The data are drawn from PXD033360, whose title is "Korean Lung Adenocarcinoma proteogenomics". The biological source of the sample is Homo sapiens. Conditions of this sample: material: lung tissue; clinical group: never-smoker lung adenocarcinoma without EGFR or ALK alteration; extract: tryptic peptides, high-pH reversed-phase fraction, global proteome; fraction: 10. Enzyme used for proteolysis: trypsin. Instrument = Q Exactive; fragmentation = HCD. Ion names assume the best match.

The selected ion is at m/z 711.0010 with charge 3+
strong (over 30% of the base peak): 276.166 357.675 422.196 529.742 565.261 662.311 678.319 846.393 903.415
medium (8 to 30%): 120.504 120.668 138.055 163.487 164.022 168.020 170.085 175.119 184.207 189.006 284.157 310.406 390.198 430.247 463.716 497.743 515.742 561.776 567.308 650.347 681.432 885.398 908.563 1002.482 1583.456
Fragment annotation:
175.119: y1+ +R
276.166: y2+ +T
565.261: y5+ +SSD
662.311: y6+ +P
846.393: y8+ +PS
903.415: y9+ +G
1002.482: y10+ +V
430.247: b2+ +[TMT6plex]-AE
567.308: b3+ +H
284.157: b3++
357.675: b4++ +M[Oxidation]
422.196: b5++ +E
529.742: b7++ +TN
885.398: y9-H2O+
650.347: b4-CH4SO+
463.716: b6-H2O++
Best match: [TMT6plex]-AEHM[Oxidation]ETNAVGPSPSSDTR (99%)
Modifications: a TMT 6/10/11-plex tag on the N-terminus and oxidation on M4; Formula: C83[13C]4H140N25[15N]O34S; Monoisotopic mass: 2129.9851 Da; Bonds covered: 12 of 17; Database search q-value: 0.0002; Source protein: Myosin phosphatase Rho-interacting protein (MPRIP, Q6WCQ1); Position in protein: 315-332; Taxon: Homo sapiens; Neutral mass: 2129.981 Da